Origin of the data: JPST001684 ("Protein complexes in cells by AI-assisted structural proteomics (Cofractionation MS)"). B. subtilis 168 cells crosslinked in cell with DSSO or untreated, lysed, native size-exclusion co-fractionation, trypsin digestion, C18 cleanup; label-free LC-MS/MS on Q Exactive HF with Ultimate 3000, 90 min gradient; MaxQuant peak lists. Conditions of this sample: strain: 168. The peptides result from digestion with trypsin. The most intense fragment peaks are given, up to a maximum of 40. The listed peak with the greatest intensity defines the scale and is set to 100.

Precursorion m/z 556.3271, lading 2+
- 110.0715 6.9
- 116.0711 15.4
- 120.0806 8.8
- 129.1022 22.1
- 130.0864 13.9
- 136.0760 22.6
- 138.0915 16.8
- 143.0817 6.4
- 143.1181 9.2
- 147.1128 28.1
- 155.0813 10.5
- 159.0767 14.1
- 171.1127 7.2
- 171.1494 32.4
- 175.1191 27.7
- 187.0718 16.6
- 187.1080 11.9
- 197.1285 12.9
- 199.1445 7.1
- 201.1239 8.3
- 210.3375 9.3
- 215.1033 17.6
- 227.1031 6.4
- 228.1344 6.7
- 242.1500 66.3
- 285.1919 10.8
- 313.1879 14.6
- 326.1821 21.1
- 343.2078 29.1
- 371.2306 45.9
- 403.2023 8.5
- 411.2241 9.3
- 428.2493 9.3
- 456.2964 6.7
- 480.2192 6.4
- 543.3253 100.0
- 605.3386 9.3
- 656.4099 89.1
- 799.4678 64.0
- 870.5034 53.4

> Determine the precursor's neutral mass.
Computed: 1110.640 Da. Method: (m/z − 1.00728) × 2.

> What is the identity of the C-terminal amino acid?
R, arginine.

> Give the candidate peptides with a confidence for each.
  AGLAE(me)ISLPAR [90%]

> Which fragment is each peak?
143.12	int GL-CO
171.11	int GL
175.12	y(1)
187.11	int AE(me)-CO
201.12	int IS
215.10	int AE(me)
242.15	b(3)
285.19	a(4)
313.19	b(4)
326.18	y(3)-NH3
343.21	y(3)
456.30	y(4)
543.33	y(5)
656.41	y(6)
799.47	y(7)
870.50	y(8)

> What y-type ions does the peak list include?
y1, y3, y4, y5, y6, y7 and y8.